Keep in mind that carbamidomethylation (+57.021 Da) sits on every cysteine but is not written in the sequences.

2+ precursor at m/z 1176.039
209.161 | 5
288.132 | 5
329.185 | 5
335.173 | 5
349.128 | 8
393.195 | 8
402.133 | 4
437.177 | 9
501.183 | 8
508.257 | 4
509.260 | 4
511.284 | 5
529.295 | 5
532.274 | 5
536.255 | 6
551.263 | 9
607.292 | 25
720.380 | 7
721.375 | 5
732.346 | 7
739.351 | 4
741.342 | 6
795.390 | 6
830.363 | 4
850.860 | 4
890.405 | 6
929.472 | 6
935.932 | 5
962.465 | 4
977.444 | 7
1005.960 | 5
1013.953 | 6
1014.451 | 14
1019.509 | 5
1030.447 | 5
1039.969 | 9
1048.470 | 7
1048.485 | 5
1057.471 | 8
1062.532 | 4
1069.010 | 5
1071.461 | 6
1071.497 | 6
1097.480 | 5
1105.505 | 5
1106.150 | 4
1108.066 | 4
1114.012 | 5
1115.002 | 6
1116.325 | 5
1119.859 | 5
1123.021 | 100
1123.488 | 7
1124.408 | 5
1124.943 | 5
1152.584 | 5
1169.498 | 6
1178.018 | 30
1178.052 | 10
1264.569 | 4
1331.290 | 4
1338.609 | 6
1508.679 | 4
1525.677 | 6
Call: LCYVALDFEQEMAMVASSSSL
Assignment confidence: 0.80
Observed mass: 2350.063 Da
Assignments:
393.20 y4
437.18 b3
508.26 a4
536.26 b4
551.26 y6
607.29 b5
720.38 b6

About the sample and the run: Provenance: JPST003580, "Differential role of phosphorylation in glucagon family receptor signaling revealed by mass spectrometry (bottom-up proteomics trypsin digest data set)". Sampled organism(s): Homo sapiens. The sample: strain: FreeStyle 293-F; material: cells; treatment: glucagon (1-29); dose: 1 µM; time: 10 min. Peptides were produced with trypsin as the protease.